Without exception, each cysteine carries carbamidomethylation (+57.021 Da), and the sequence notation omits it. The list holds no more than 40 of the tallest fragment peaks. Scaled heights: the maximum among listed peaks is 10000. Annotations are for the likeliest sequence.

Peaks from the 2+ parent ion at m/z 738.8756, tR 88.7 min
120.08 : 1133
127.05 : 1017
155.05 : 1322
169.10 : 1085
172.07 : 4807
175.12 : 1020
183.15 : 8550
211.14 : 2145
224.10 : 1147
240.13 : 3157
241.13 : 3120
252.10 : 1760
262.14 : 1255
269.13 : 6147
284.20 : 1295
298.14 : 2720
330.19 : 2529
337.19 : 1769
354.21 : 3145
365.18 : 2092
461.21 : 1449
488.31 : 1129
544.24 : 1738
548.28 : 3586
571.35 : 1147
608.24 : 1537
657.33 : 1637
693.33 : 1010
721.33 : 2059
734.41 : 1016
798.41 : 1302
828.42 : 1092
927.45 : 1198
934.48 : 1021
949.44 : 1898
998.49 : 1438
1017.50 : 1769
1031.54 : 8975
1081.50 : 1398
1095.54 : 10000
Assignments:
y2	262.14
y4	488.31
y6	798.41
y7	927.45
y8	998.49
y9	1095.54
y9++	548.28
b2	172.07
b3	269.13
y5-CH4SO	571.35
y6-CH4SO	734.41
y9-CH4SO	1031.54
b2-NH3	155.05
b3-NH3	252.10
b4-NH3	365.18
a3	241.13
internal-PA	169.10
internal-PL-CO	183.15
internal-PL	211.14
internal-PAE	298.14
internal-PAEY	461.21
internal-PAEYM(+15.99)	608.24
internal-PAEYM(+15.99)L	721.33
Assignment: GNPLPAEYM(+15.99)LLDK
Confidence: 99%
Mods: oxidation on M9
Chemical formula: C66H105N15O21S
Monoisotopic mass: 1475.7330 Da
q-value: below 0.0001
From protein: Catalase-peroxidase (katG, P9WIE5)
Protein positions: 601-613

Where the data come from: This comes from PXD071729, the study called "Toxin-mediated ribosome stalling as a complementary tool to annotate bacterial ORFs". The material is from Mycobacterium tuberculosis H37Rv. Enzyme used for proteolysis: trypsin. Instrument: Orbitrap Eclipse.